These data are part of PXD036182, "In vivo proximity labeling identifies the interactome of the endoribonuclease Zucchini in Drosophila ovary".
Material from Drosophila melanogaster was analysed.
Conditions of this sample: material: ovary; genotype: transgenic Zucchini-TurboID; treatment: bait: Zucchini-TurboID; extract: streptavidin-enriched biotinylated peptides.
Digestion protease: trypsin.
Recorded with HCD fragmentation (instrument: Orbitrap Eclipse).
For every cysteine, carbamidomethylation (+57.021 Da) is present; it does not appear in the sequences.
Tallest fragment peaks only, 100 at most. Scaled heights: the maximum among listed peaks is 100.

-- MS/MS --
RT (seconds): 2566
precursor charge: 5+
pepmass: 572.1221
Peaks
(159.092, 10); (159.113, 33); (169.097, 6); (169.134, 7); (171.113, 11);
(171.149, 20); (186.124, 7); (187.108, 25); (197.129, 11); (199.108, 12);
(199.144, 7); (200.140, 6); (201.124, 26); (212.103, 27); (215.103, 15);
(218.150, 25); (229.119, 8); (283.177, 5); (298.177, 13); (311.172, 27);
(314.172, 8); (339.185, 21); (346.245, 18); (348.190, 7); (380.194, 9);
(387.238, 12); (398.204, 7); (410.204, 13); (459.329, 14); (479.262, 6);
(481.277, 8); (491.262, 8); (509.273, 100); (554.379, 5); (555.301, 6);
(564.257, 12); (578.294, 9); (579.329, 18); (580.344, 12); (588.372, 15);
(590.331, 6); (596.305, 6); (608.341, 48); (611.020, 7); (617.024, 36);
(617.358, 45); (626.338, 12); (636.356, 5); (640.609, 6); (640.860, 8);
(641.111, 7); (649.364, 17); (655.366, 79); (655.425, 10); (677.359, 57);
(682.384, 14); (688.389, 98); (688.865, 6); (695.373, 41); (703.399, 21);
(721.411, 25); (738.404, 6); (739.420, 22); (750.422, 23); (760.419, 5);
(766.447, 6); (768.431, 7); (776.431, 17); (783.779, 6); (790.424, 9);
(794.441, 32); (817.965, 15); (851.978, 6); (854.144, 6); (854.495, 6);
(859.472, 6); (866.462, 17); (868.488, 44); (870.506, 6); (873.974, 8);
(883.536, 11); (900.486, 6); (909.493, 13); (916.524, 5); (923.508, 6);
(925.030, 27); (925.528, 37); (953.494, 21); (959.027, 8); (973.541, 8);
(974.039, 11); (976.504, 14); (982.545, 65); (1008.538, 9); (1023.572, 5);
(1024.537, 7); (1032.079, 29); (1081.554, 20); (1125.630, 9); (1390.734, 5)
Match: VPTPNVSVVDLTVRLGKGASYDEIKAK, probability 95%
Modifications: none | Mass error: -0.5 ppm | Intensity explained: 81% | Backbone bonds with an ion: 21 of 26 | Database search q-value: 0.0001 | Protein: Glyceraldehyde-3-phosphate dehydrogenase 2 (Gapdh2, P07487) | Position in protein: 232-258 | Residues the ladder does not order: V1-P2, P4-N5, L15-K17, A26-K27
Peak assignments:
218.150	y2
346.245	y3
459.329	y4
588.372	y5
703.399	y6
866.462	y7
953.494	y8
1024.537	y9
1081.554	y10
768.431	y14^2
817.965	y15^2
868.488	y16^2
579.329	y16^3
925.030	y17^2
617.024	y17^3
982.545	y18^2
655.366	y18^3
1032.079	y19^2
688.389	y19^3
721.411	y20^3
750.422	y21^3
197.129	b2
298.177	b3
509.273	b5
608.341	b6
695.373	b7
794.441	b8
1008.538	b10
739.420	b14^2
200.140	y2-H2O
201.124	y2-NH3
916.524	y17-NH3^2
973.541	y18-H2O^2
974.039	y18-NH3^2
1023.572	y19-NH3^2
491.262	b5-H2O
590.331	b6-H2O
677.359	b7-H2O
776.431	b8-H2O
169.134	a2
481.277	a5
580.344	a6
766.447	a8
159.113	internal VS-CO
169.097	internal VS-H2O
171.113	internal LG
171.149	internal VV-CO
186.124	internal GK
187.108	internal VS
199.108	internal PT
199.144	internal VV
212.103	internal PN
215.103	internal VD
229.119	internal DL
311.172	internal PNV
314.172	internal VVD
398.204	internal PNVS
410.204	internal PTPN
596.305	internal PTPNVS
617.358	y17^3 13C
925.528	y17^2 13C